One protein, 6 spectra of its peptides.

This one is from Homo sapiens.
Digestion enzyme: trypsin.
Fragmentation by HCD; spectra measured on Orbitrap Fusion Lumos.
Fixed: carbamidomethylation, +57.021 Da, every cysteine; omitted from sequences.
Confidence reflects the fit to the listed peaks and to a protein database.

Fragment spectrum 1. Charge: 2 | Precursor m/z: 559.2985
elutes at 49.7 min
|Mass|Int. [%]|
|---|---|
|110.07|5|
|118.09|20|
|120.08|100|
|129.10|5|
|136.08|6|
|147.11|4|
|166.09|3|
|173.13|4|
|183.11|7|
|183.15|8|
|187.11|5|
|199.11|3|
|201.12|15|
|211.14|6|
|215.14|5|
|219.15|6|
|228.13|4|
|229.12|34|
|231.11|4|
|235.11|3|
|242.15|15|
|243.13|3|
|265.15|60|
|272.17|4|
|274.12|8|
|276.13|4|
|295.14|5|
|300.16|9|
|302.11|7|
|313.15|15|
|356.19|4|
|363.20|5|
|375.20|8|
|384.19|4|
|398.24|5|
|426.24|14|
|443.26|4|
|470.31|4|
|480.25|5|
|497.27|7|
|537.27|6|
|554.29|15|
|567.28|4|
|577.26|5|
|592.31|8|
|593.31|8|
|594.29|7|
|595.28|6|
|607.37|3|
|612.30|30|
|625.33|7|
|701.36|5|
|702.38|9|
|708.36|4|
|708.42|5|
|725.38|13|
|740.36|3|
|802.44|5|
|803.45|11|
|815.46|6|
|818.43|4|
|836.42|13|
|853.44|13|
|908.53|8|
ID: LDAPTNLQFV [firm, 99%]
Fragment matches: y_1 (118.09), y_2 (265.15), y_7 (818.43), b_2 (229.12), b_3 (300.16), b_6 (612.30), b_7 (725.38), b_8 (853.44), y_3-H2O (375.20), b_5-H2O (480.25), b_6-H2O (594.29), b_6-NH3 (595.28), b_7-NH3 (708.36), b_8-NH3 (836.42), a_2 (201.12), int(PT) (199.11), int(NL) (228.13), int(LQ) (242.15), int(QF) (276.13), int(PTN-H2O) (295.14), int(PTN) (313.15), int(NLQ) (356.19), int(APTN) (384.19), int(PTNL) (426.24), int(PTNLQ) (554.29), int(PTNLQF) (701.36), Imm-F (120.08)

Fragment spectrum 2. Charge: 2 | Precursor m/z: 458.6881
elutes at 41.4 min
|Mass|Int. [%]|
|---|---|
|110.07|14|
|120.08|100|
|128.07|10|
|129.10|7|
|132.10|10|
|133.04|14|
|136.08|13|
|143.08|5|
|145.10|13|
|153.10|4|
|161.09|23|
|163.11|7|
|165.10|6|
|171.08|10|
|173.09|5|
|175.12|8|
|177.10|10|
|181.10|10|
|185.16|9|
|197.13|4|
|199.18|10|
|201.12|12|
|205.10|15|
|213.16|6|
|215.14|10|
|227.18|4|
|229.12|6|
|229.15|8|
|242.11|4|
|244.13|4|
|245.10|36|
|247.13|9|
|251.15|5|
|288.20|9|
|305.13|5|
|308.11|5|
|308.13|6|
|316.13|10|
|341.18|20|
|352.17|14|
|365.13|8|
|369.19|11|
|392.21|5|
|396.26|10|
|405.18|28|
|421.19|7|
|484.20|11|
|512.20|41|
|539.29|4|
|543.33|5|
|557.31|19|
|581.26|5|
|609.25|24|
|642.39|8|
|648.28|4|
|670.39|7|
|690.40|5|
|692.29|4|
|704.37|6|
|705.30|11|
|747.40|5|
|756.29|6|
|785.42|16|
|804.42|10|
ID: FGFCPM(ox)AA [good, 95%]
Fragment matches: y_2 (161.09), y_3 (308.13), y_4 (405.18), b_2 (205.10), b_3 (352.17), b_4 (512.20), b_5 (609.25), b_6 (756.29), y_2-H2O (143.08), y_3-CH4SO (244.13), y_4-CH4SO (341.18), y_6-CH4SO (648.28), y_7-CH4SO (705.30), b_6-CH4SO (692.29), a_2 (177.10), a_4 (484.20), a_5 (581.26), int(PM(ox)A) (316.13), int(GFC) (365.13), Imm-F (120.08), Imm-C(cam) (133.04)

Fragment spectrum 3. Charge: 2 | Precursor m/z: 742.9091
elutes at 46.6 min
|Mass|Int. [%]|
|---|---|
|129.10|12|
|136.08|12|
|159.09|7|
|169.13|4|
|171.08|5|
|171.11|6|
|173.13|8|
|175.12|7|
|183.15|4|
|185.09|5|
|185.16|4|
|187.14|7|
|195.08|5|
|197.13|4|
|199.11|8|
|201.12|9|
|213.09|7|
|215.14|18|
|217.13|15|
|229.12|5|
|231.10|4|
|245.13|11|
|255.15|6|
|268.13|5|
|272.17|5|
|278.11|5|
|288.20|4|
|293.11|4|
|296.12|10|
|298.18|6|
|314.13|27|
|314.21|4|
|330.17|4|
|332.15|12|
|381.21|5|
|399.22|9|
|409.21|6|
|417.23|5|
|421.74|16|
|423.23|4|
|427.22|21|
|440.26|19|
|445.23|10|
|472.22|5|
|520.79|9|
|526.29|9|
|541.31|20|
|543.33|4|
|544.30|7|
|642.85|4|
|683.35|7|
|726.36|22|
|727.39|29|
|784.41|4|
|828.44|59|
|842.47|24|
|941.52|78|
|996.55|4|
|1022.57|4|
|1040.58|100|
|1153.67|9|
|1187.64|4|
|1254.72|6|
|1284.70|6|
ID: ETTIVITWTPAPR [firm, 99%]
Fragment matches: y_1 (175.12), y_2 (272.17), y_4 (440.26), y_5 (541.31), y_6 (727.39), y_7 (828.44), y_8 (941.52), y_9 (1040.58), y_10 (1153.67), y_11 (1254.72), b_2 (231.10), b_3 (332.15), b_4 (445.23), b_5 (544.30), y_2-NH3 (255.15), y_4-NH3 (423.23), y_9-H2O (1022.57), b_2-H2O (213.09), b_3-H2O (314.13), b_4-H2O (427.22), b_5-H2O (526.29), a_4 (417.23), int(TP-CO) (171.11), int(TI-CO) (187.14), int(TI-H2O) (197.13), int(TP) (199.11), int(TI) (215.14), int(TIV) (314.21), Imm-W (159.09)

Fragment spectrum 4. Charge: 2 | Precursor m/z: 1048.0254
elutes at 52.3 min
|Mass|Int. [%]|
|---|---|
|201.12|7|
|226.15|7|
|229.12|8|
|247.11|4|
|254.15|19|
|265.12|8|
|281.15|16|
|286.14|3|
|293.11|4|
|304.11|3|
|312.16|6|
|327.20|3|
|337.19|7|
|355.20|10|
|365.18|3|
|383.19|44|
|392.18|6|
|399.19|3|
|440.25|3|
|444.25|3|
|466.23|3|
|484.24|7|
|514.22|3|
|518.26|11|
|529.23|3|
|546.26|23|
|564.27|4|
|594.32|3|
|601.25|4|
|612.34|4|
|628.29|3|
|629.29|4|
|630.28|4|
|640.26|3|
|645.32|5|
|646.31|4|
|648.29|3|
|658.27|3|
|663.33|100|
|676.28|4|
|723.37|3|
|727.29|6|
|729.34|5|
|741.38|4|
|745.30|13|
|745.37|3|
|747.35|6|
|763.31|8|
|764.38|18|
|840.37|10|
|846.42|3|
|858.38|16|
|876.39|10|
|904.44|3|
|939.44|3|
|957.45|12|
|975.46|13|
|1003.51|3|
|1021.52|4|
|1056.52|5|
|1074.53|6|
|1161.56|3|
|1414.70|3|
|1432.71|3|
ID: EVTSDSGSIVVSGLTPGVEYV [firm, 99%]
Fragment matches: y_2 (281.15), y_6 (663.33), y_7 (764.38), y_10 (1021.52), b_2 (229.12), b_7 (676.28), b_8 (763.31), b_9 (876.39), b_10 (975.46), b_11 (1074.53), b_12 (1161.56), b_15 (1432.71), y_3-H2O (392.18), y_6-H2O (645.32), y_10-H2O (1003.51), b_3-H2O (312.16), b_4-H2O (399.19), b_5-H2O (514.22), b_6-H2O (601.25), b_7-H2O (658.27), b_8-H2O (745.30), b_9-H2O (858.38), b_10-H2O (957.45), b_11-H2O (1056.52), b_15-H2O (1414.70), a_2 (201.12), a_7 (648.29), int(PGV) (254.15), int(EY-CO) (265.12), int(GVE) (286.14), int(EY) (293.11), int(TSD) (304.11), int(TPGV) (355.20), int(PGVE) (383.19), int(PGVEY) (546.26)

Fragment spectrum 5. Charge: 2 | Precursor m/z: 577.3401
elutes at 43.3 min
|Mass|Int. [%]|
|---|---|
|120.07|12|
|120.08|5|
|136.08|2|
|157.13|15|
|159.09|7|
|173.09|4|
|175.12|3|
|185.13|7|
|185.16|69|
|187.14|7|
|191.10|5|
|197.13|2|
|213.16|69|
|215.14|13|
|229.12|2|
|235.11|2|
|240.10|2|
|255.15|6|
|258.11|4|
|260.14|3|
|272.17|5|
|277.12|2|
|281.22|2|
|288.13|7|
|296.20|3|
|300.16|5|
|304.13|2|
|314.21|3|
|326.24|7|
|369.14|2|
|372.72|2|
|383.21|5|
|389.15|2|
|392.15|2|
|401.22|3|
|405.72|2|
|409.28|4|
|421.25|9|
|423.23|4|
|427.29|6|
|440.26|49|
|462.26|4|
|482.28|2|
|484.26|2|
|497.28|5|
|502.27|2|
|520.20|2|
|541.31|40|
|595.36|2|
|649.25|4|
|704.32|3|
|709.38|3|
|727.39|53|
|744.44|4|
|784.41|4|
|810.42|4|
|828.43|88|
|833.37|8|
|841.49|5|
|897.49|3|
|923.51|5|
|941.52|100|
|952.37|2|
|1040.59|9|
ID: IVITWTPAPR [firm, 99%]
Fragment matches: y_1 (175.12), y_2 (272.17), y_4 (440.26), y_5 (541.31), y_6 (727.39), y_7 (828.43), y_8 (941.52), y_9 (1040.59), b_2 (213.16), b_3 (326.24), b_4 (427.29), y_2-NH3 (255.15), y_4-NH3 (423.23), y_6-H2O (709.38), y_7-H2O (810.42), y_7-H2O 2+ (405.72), y_8-H2O (923.51), y_8-H2O 2+ (462.26), b_4-H2O (409.28), b_5-H2O (595.36), a_2 (185.16), int(IT-CO) (187.14), int(IT-H2O) (197.13), int(IT) (215.14), int(TW-CO) (260.14), int(TW) (288.13), int(VIT-H2O) (296.20), int(VIT) (314.21), int(ITW-H2O) (383.21), int(ITW) (401.22), int(ITWT) (502.27), Imm-W (159.09)

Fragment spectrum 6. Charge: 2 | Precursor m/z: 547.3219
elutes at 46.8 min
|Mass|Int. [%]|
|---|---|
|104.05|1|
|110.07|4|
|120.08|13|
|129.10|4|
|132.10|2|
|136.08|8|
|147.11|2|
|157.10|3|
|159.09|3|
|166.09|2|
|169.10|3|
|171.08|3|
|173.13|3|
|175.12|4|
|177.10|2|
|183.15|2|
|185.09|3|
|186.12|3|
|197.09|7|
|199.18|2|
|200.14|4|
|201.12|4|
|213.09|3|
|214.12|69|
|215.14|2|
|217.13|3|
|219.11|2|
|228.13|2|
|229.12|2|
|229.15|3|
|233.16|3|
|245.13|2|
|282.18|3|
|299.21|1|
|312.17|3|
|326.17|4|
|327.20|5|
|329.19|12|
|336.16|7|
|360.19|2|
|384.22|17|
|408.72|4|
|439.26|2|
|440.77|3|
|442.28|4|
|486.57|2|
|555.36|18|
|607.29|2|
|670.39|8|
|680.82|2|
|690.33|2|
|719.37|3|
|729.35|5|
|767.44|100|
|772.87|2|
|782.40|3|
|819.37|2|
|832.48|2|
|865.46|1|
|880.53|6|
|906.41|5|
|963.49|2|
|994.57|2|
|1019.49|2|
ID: VNIPDLLPGR [firm, 99%]
Fragment matches: y_1 (175.12), y_3 (329.19), y_4 (442.28), y_5 (555.36), y_6 (670.39), y_7 (767.44), y_7 2+ (384.22), y_8 (880.53), y_8 2+ (440.77), y_9 (994.57), b_2 (214.12), b_3 (327.20), y_3-NH3 (312.17), b_2-NH3 (197.09), a_2 (186.12), a_3 (299.21), int(PD-CO) (185.09), int(NI-CO) (200.14), int(DL-CO) (201.12), int(PD) (213.09), int(NI) (228.13), int(DL) (229.12), int(IPD) (326.17), int(IPDL) (439.26)

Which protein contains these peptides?
Fibronectin (FN1, P02751).